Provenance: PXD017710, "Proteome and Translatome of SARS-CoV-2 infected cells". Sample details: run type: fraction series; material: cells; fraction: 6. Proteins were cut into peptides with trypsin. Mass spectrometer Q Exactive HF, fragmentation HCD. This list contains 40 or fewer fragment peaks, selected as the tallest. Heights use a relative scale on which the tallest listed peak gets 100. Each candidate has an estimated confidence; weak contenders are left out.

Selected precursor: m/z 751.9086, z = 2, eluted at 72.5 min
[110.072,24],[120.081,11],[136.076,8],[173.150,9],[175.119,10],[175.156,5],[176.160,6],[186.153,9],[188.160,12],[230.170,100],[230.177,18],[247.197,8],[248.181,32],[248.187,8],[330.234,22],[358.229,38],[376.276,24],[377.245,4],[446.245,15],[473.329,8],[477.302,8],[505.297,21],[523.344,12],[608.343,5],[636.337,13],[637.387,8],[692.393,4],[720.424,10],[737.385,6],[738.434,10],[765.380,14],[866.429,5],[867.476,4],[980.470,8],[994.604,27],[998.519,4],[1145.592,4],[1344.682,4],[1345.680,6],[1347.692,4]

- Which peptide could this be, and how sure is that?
  (tmt)-QFMETNFK(tmt)
Estimated probability: 99%

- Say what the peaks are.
  120.081 F immonium, 230.170 whole tag, 330.234 a1, 358.229 b1, 376.276 y1, 477.302 a2, 505.297 b2, 523.344 y2, 608.343 a3, 636.337 b3, 637.387 y3, 720.424 y4-H2O, 737.385 a4, 738.434 y4, 765.380 b4, 866.429 b5, 867.476 y5, 980.470 b6, 998.519 y6, 1145.592 y7

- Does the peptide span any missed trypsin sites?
  Zero missed sites.

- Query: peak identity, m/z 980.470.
  m/z 980.470, ion b6, the first 6 residues (QFMETN), charge 1+.